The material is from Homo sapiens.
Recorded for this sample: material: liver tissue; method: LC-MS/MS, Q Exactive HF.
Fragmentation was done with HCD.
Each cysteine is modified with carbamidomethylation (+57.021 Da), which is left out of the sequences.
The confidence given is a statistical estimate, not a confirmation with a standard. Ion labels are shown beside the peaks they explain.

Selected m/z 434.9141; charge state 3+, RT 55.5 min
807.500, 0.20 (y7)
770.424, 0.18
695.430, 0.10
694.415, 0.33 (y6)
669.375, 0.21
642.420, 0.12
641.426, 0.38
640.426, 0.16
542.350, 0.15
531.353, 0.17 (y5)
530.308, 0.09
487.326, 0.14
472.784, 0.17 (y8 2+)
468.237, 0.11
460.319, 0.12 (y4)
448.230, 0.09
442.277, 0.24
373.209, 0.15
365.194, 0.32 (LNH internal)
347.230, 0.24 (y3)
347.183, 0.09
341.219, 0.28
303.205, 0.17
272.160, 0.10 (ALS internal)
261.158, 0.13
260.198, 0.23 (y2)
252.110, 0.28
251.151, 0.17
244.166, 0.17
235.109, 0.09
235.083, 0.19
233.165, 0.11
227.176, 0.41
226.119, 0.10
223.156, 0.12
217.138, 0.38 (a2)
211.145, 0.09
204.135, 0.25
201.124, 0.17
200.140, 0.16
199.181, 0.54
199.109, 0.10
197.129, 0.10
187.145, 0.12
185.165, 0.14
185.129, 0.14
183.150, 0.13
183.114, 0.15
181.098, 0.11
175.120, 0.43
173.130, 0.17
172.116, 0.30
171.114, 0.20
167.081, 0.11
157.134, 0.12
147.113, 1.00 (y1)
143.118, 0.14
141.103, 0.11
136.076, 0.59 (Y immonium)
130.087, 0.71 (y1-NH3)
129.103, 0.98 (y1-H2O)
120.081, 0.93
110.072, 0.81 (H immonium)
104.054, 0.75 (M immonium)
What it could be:
#1 MLNHLYALSIK (prob. 99%)
Modifications: none
Calculated monoisotopic mass: 1301.7166 Da
Precursor error: +3.0 ppm
Explained intensity: 44%
Cleavages seen: 8 of 10
Residues whose order the peaks leave open: M1-N3